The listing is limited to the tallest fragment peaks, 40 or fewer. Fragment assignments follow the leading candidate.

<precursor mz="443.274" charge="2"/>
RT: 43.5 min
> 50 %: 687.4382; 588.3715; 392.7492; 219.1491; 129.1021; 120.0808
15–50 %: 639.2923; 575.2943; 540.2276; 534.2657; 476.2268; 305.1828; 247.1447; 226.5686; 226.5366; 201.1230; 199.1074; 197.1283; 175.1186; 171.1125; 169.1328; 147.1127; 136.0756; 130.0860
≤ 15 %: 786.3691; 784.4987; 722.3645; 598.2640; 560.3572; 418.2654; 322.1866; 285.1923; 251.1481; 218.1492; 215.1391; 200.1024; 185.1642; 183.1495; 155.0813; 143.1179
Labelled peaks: 129.10 y1-H2O, 130.09 y1-NH3, 147.11 y1, 171.11 a2, 199.11 b2, 201.12 y2-NH3, 218.15 y2, 305.18 y3, 392.75 y8++, 418.27 y4, 588.37 y6, 687.44 y7, 784.50 y8
Candidates, best first:
1. TPVGLLSAK 0.99
Formula: C40H72N10O12; Bonds covered: 7 of 8; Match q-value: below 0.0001; Protein's organism: Fervidobacterium pennivorans; Cleavage: one end was not made by the enzyme; Stretches of unproven order: G4-L5

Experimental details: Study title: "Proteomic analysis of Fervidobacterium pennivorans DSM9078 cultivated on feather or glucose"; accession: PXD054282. Source organism: Fervidobacterium pennivorans DSM 9078. Sample conditions: strain: DSM 9078; genome: CP003260. The protein sample was treated with trypsin for digestion. Spectra were acquired on Orbitrap Exploris 480.